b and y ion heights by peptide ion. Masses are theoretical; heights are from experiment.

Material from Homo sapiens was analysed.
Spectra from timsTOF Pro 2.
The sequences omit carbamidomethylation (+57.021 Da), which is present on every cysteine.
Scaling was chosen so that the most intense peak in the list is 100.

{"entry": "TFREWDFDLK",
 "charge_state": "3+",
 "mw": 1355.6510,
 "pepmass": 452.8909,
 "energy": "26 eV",
 "mz_array": [260.197, 375.224, 405.224, 554.775, 628.309, 637.319, 835.373],
 "intensity_array": [24, 47, 42, 58, 100, 32, 25],
 "assignment": ["y2", "y3", "b3", "y8^2+", "y9^2+", "y5", "b6"]}

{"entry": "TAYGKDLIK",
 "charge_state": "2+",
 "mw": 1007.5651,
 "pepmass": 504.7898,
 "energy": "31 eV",
 "mz_array": [260.197, 393.177, 488.308, 616.403, 636.299, 673.424, 749.383, 836.488, 907.525],
 "intensity_array": [44, 69, 49, 100, 18, 74, 62, 18, 16],
 "assignment": ["y2", "b4", "y4", "y5", "b6", "y6", "b7", "y7", "y8"]}

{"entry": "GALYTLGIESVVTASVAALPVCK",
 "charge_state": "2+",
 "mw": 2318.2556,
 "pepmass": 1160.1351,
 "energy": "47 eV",
 "mz_array": [307.143, 616.349, 789.451, 1116.608, 1530.820],
 "intensity_array": [100, 57, 45, 21, 68],
 "assignment": ["y2", "y5", "b8", "y11", "y15"]}

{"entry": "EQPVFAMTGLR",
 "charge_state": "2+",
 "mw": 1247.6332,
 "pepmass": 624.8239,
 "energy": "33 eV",
 "mz_array": [258.108, 446.272, 577.313, 648.350, 795.418, 894.487, 991.539],
 "intensity_array": [29, 24, 64, 100, 44, 50, 73],
 "assignment": ["b2", "y4", "y5", "y6", "y7", "y8", "y9"]}

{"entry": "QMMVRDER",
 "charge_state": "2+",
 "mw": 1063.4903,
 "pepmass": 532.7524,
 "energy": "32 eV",
 "mz_array": [260.106, 304.162, 391.147, 419.188, 575.290, 646.316, 674.358, 761.343, 890.386, 936.439],
 "intensity_array": [13, 90, 43, 30, 23, 42, 15, 100, 15, 21],
 "assignment": ["b2", "y2", "b3", "y3", "y4", "b5", "y5", "b6", "b7", "y7"]}

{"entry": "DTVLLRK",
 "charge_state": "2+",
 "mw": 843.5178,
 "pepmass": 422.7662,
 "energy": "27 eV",
 "mz_array": [303.214, 316.150, 416.298, 529.382, 628.450, 698.420, 729.498],
 "intensity_array": [15, 9, 54, 100, 62, 21, 15],
 "assignment": ["y2", "b3", "y3", "y4", "y5", "b6", "y6"]}

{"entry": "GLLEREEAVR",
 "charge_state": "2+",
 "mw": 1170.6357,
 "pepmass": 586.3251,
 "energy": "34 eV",
 "mz_array": [413.239, 474.267, 603.310, 698.383, 827.426, 898.463, 997.531],
 "intensity_array": [14, 14, 44, 100, 33, 32, 35],
 "assignment": ["b4", "y4", "y5", "b6", "b7", "b8", "b9"]}

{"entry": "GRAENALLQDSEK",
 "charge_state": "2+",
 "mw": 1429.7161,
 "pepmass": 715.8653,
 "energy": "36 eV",
 "mz_array": [363.187, 414.210, 478.214, 528.253, 599.290, 606.273, 712.374, 719.357, 825.458, 1284.618],
 "intensity_array": [56, 63, 81, 100, 46, 33, 79, 31, 55, 100],
 "assignment": ["y3", "b4", "y4", "b5", "b6", "y5", "b7", "y6", "b8", "b12"]}

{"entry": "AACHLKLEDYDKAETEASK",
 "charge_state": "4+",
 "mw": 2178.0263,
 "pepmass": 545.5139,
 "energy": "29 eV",
 "mz_array": [303.112, 305.182, 368.180, 434.225, 440.171, 519.755, 535.272, 553.255, 658.801, 664.315, 681.350, 693.307, 735.352, 794.434, 813.896, 863.447, 1038.504, 1141.537, 1201.567],
 "intensity_array": [56, 44, 76, 69, 39, 100, 76, 60, 69, 76, 79, 54, 83, 14, 36, 20, 17, 66, 14],
 "assignment": ["b3", "y3", "y7^2+", "y4", "b4", "b9^2+", "y5", "b5", "b11^2+", "y6", "b6", "y12^2+", "y7", "b7", "y14^2+", "y8", "b9", "y10", "b10"]}

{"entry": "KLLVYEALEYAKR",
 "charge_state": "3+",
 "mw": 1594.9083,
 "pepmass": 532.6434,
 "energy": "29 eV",
 "mz_array": [269.161, 374.251, 454.339, 537.314, 571.796, 617.402, 621.330, 666.357, 746.445, 779.441, 817.482, 850.478, 979.521, 1059.609, 1142.584, 1241.652],
 "intensity_array": [100, 66, 15, 80, 53, 40, 26, 84, 52, 24, 12, 36, 23, 23, 15, 48],
 "assignment": ["y4^2+", "y3", "b4", "y4", "y9^2+", "b5", "y10^2+", "y5", "b6", "y6", "b7", "y7", "y8", "b9", "y9", "y10"]}

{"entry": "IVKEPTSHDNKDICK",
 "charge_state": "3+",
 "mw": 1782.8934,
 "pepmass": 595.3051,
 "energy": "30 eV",
 "mz_array": [470.297, 558.759, 657.809, 777.392, 786.378, 835.912, 1029.478],
 "intensity_array": [91, 24, 12, 27, 100, 34, 54],
 "assignment": ["b4", "y9^2+", "y11^2+", "y6", "y13^2+", "y14^2+", "y8"]}